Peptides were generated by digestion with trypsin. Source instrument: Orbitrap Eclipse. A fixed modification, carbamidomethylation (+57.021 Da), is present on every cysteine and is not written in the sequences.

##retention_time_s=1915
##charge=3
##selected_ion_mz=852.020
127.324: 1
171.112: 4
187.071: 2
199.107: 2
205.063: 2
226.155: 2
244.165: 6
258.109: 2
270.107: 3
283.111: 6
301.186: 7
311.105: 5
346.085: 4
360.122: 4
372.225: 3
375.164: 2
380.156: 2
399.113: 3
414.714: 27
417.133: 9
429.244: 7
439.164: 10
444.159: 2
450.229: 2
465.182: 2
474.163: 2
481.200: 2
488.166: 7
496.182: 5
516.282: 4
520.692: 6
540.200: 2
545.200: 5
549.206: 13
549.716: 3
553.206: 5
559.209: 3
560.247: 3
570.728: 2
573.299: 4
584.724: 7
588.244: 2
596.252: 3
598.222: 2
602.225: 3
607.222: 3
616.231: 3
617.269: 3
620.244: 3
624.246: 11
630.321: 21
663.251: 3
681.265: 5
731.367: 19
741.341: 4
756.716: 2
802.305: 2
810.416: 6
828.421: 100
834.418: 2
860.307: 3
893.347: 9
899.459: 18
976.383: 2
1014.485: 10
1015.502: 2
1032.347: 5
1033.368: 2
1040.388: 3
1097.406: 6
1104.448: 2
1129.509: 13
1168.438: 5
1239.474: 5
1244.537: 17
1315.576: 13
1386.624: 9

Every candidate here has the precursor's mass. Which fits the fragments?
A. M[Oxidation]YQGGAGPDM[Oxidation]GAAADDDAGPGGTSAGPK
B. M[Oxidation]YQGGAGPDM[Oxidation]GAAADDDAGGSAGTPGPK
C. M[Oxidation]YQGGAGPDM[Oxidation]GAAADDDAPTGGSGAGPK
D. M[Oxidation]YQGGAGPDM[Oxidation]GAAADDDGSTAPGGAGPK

It is C, M[Oxidation]YQGGAGPDM[Oxidation]GAAADDDAPTGGSGAGPK.

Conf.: 99%
Labelled peaks:
ion	m/z
y2 +PK	244.165
y3 +G	301.186
y4 +A	372.225
y5 +G	429.244
y6 +S	516.282
y7 +G	573.299
y8 +G	630.321
y9 +T	731.367
y10 +P	828.421
y10++	414.714
y11 +A	899.459
y11++	450.229
y12 +D	1014.485
y13 +D	1129.509
y14 +D	1244.537
y15 +A	1315.576
y16 +A	1386.624
b2 +M[Oxidation]Y	311.105
b3 +Q	439.164
b4 +G	496.182
b5 +G	553.206
b6 +A	624.246
b7 +G	681.265
b9 +PD	893.347
b10 +M[Oxidation]	1040.388
b11 +G	1097.406
b12 +A	1168.438
b13 +A	1239.474
y2-H2O	226.155
y10-H2O	810.416
b3-CH4SO	375.164
b6-CH4SO	560.247
b6-NH3	607.222
b7-CH4SO	617.269
b7-H2O	663.251
b10-CH4SO	976.383
a2	283.111
a6	596.252
int. PT-CO	171.112
int. AD	187.071
int. PT	199.107
int. M[Oxidation]G	205.063
int. AAD	258.109
int. GPD	270.107
int. DDD	346.085
int. PDM[Oxidation]	360.122